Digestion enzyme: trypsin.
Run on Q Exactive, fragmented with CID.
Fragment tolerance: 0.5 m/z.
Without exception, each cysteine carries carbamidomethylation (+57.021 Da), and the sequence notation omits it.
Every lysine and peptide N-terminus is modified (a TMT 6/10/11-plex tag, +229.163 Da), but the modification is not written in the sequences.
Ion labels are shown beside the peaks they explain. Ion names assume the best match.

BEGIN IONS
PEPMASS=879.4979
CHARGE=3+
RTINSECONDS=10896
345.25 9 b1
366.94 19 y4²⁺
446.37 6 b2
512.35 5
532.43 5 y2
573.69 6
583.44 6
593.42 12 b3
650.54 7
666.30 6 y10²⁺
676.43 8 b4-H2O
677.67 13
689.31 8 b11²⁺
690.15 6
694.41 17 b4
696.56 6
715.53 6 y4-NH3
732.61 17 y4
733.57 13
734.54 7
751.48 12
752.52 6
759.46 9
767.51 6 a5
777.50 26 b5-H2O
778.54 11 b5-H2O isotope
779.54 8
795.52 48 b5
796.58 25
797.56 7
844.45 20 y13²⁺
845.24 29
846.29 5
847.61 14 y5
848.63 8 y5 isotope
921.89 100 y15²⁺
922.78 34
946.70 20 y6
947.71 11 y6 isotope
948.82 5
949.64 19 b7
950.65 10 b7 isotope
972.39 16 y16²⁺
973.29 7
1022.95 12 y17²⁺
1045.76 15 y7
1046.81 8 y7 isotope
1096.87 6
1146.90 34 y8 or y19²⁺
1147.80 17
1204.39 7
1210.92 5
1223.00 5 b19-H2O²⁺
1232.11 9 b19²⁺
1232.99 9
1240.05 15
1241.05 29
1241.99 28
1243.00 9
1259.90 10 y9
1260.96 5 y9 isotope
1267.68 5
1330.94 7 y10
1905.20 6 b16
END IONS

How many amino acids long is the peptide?
20 amino acid residues.

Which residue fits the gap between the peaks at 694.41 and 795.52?
The gap amounts to 101.11; the matching residue is threonine (T) at residue mass 101.05.

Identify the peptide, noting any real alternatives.
* DTFTTPGPPYALTVVDVTKR | 0.99